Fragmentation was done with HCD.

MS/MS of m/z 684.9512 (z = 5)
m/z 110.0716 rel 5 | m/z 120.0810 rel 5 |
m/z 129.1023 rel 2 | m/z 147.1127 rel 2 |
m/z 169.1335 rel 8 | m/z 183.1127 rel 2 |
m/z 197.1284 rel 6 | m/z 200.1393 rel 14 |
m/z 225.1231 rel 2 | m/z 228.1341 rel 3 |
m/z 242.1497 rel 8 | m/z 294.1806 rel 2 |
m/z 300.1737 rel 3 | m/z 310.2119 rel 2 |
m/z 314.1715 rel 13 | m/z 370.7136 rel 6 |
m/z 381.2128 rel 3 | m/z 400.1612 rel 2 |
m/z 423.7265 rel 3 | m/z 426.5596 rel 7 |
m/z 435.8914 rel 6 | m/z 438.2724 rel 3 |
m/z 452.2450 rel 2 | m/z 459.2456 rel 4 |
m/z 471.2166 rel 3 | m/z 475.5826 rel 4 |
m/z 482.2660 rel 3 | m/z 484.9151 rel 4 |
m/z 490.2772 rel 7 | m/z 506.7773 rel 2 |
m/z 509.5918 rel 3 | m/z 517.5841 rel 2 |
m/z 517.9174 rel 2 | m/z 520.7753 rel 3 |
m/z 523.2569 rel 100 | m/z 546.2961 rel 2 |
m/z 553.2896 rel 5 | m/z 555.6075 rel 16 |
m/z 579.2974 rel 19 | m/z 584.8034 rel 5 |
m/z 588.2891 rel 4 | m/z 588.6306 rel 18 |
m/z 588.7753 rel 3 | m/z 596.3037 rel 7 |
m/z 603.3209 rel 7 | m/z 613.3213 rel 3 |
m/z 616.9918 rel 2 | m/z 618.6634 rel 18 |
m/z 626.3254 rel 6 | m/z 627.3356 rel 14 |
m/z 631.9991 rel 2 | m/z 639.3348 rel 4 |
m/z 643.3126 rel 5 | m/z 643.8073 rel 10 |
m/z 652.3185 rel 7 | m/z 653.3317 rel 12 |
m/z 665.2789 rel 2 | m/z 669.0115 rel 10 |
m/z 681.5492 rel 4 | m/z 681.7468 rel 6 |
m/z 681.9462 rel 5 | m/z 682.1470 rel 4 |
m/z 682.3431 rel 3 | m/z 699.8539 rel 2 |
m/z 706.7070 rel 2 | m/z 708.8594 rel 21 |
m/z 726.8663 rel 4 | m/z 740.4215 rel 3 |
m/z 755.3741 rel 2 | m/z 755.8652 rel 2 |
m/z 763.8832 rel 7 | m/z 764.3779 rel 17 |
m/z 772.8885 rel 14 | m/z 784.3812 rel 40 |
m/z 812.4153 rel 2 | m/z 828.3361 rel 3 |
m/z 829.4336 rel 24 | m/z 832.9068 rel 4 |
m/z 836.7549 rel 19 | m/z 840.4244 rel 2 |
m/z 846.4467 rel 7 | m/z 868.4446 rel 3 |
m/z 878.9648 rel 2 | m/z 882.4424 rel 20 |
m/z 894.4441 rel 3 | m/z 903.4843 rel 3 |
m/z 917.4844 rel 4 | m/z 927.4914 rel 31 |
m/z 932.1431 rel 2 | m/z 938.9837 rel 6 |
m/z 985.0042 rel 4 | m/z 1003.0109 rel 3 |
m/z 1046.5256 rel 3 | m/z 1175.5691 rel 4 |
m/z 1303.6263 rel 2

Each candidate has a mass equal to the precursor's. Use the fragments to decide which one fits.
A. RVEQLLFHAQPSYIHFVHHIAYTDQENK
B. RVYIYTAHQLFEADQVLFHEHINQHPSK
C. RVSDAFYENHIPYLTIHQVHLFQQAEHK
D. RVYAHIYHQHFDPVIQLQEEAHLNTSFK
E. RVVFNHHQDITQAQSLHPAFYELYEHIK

Option D, RVYAHIYHQHFDPVIQLQEEAHLNTSFK. b and y ions matched to peaks: 1 for A, 2 for B, 3 for C, 48 for D and 1 for E.

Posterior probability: 0.99
What each peak is: 147.1127 y1+, 294.1806 y2+, 381.2128 y3+, 482.2660 y4+, 596.3037 y5+, 846.4467 y7+, 423.7265 y7++, 917.4844 y8+, 459.2456 y8++, 1046.5256 y9+, 1175.5691 y10+, 588.2891 y10++, 1303.6263 y11+, 652.3185 y11++, 708.8594 y12++, 772.8885 y13++, 829.4336 y14++, 553.2896 y14+++, 878.9648 y15++, 927.4914 y16++, 618.6634 y16+++, 985.0042 y17++, 894.4441 y22+++, 932.1431 y23+++, 490.2772 b4+, 627.3356 b5+, 314.1715 b5++, 740.4215 b6+, 370.7136 b6++, 903.4843 b7+, 452.2450 b7++, 520.7753 b8++, 584.8034 b9++, 653.3317 b10++, 435.8914 b10+++, 726.8663 b11++, 484.9151 b11+++, 784.3812 b12++, 523.2569 b12+++, 832.9068 b13++, 555.6075 b13+++, 882.4424 b14++, 588.6306 b14+++, 938.9837 b15++, 626.3254 b15+++, 1003.0109 b16++, 669.0115 b16+++, 706.7070 b17+++, 129.1023 y1-H2O+, 643.3126 y11-H2O++, 643.8073 y11-NH3++, 699.8539 y12-H2O++, 763.8832 y13-H2O++, 764.3779 y13-NH3++, 120.0810 b2-NH3++, 681.5492 precursor-NH3^5, 169.1335 int(PV-CO), 197.1284 int(PV), 200.1393 int(LN-CO), 228.1341 int(LN), 242.1497 int(IQ), 310.2119 int(PVI), 400.1612 int(HFD), 438.2724 int(PVIQ), 110.0716 imm. H, 681.7468 precursor-NH3^5 isotope, 681.9462 precursor-NH3^5 2nd isotope, 682.1470 precursor-NH3^5 3rd isotope